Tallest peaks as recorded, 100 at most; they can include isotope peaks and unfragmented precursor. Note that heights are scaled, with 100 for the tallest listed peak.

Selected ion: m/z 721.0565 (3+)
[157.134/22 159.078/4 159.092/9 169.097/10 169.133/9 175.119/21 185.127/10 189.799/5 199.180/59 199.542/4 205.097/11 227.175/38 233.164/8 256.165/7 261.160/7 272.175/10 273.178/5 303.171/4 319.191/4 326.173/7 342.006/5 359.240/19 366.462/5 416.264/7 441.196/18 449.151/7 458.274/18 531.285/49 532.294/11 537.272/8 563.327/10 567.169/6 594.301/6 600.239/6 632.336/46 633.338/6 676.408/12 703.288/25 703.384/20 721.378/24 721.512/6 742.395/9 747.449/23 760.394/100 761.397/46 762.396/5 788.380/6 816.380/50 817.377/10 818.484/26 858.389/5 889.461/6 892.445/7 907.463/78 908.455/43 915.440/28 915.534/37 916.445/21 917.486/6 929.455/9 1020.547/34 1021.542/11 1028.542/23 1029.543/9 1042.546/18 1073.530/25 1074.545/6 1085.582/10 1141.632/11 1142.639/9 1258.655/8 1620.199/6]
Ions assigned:
175.119,y1
359.240,y3
531.285,y5
632.336,y6
760.394,y8
907.463,y9
1020.547,y10
227.175,b2
929.455,b8
1042.546,b9
199.180,a2
157.134,int(LA-CO)
159.078,int(TG)
185.127,int(LA)
205.097,int(FG)
233.164,int(IF-CO)
261.160,int(IF)
326.173,int(PVE)
441.196,int(PVED)
703.288,int(PVEDFD)
532.294,y5 isotope
633.338,y6 isotope
761.397,y8 isotope
762.396,y8 2nd isotope
1021.542,y10 isotope
Peptide call: IIPVEDFDLVIFGATGDLAR
Est. probability: 0.99
Modified residues: none; Error: +0.5 ppm; Cleavages seen: 10 of 19; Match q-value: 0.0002; Protein's organism: Paracoccus denitrificans; Precursor neutral mass: 2160.148 Da; Order not fixed by the main ion series: P3-D8, G13-A14, G16-D17, L18-A19

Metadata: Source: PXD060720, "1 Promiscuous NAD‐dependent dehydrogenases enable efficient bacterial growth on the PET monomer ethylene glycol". The sample analysed here came from Paracoccus denitrificans SD1. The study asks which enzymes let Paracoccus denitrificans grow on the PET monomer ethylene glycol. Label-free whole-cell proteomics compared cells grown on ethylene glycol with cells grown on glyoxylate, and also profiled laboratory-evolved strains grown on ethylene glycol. Experimental condition: material: cells. The peptides result from digestion with trypsin. Instrument: Orbitrap Exploris 480, HCD.